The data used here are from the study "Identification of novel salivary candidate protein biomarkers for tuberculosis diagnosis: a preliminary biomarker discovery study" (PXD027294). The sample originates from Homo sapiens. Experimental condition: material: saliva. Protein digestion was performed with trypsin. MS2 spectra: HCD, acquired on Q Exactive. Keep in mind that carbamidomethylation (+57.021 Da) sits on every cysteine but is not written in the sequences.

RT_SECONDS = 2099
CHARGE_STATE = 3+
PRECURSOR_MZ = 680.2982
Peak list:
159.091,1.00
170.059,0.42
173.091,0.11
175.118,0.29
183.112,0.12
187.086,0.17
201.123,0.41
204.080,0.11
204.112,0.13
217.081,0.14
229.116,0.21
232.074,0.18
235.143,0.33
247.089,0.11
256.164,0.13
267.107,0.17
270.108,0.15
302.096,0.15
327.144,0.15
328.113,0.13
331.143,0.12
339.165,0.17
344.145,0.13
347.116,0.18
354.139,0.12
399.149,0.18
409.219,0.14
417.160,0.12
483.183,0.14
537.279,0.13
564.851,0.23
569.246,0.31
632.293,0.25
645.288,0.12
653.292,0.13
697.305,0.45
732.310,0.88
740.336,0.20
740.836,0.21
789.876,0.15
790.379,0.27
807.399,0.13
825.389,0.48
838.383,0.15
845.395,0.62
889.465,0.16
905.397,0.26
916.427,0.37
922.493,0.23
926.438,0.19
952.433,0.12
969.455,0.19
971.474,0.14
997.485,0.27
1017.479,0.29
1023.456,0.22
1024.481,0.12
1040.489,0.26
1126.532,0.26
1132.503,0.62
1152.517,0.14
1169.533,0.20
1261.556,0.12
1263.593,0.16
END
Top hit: no reliable match